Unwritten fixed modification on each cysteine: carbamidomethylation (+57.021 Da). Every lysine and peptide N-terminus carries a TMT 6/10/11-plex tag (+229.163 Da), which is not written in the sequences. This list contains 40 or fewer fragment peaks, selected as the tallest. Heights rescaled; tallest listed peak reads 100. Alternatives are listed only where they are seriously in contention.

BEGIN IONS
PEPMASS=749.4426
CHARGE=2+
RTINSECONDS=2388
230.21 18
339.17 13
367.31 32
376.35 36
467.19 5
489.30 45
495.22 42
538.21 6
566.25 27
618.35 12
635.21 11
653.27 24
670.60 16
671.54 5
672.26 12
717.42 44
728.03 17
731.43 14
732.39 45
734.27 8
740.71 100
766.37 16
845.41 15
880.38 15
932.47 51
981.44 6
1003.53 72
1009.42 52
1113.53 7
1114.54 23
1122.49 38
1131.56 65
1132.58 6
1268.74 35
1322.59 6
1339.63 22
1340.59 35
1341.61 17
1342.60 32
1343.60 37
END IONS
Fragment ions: 376.35 y1+ +K; 489.30 y2+ +L; 618.35 y3+ +E; 732.39 y4+ +N; 845.41 y5+ +I; 932.47 y6+ +S; 1003.53 y7+ +A; 1131.56 y8+ +Q; 495.22 b2+ +HQ; 566.25 b3+ +A; 653.27 b4+ +S; 766.37 b5+ +I; 880.38 b6+ +N; 1009.42 b7+ +E; 1122.49 b8+ +L; 1113.53 y8-H2O+; 1114.54 y8-NH3+; 635.21 b4-H2O+; 339.17 a1+; 467.19 a2+; 538.21 a3+; 981.44 a7+; 740.71 prec-H2O++; 1132.58 y8+ isotope
Best hit: HQASINELK, probability 99%
Error: -0.7 ppm
Bond coverage: 8 of 8
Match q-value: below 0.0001
From protein: Band 4.1-like protein 1 (Epb41l1, Q9Z2H5)

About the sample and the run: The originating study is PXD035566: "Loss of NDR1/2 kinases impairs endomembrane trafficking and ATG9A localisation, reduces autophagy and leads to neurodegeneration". The sample material stems from Mus musculus. Proteolytic enzyme: trypsin. The fragmentation method was CID, and the measurements were made on Orbitrap Eclipse. Fragment masses are of low resolution, good to about 0.5 m/z.